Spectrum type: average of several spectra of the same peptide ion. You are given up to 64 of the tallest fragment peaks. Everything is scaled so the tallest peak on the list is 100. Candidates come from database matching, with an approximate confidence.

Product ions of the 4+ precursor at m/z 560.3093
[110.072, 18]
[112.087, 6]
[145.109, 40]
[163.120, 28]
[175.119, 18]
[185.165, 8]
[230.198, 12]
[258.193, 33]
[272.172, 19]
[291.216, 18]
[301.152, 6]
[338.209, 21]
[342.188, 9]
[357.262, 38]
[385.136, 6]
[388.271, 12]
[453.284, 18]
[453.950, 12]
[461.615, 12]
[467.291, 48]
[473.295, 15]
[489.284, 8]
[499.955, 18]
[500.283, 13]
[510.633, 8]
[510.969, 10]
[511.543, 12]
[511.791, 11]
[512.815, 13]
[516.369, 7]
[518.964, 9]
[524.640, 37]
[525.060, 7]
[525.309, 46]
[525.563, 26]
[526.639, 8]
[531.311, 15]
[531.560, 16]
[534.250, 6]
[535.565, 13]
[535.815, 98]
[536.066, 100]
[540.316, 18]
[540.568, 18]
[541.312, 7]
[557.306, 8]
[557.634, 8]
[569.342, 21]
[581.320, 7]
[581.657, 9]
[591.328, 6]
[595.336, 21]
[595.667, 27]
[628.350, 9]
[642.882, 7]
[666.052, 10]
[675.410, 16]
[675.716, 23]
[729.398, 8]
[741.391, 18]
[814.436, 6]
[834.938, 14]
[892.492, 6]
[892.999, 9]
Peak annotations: 175.119 -> y1 +R; 675.410 -> y4 +PK[iTRAQ4plex]M; 338.209 -> y4²⁺; 499.955 -> y9³⁺; 258.193 -> b1 +[iTRAQ4plex]-L; 357.262 -> b2 +V; 569.342 -> b4 +PD; 741.391 -> b6 +GD; 892.492 -> y13-H3PO4²⁺; 230.198 -> a1; 535.815 -> p-H3PO4⁴⁺; 385.136 -> internal PDGD; 112.087 -> Imm-R-NH3; 145.109 -> tag ion; 500.283 -> y9³⁺ M+1; 536.066 -> p-H3PO4⁴⁺ M+1; 892.999 -> y13-H3PO4²⁺ M+1
What it could be:
- [iTRAQ4plex]-LVPDGDVK[iTRAQ4plex]QRS[Phospho]PK[iTRAQ4plex]MR, 90%
Mods: an iTRAQ 4-plex tag on the N-terminus, an iTRAQ 4-plex tag on K8, phosphorylation on S11 and an iTRAQ 4-plex tag on K13 | Explained intensity: 41% | Cleavages seen: 6 of 14 | Species: Mus musculus

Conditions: The sample was obtained from Mus musculus. The experiment used HCD for fragmentation.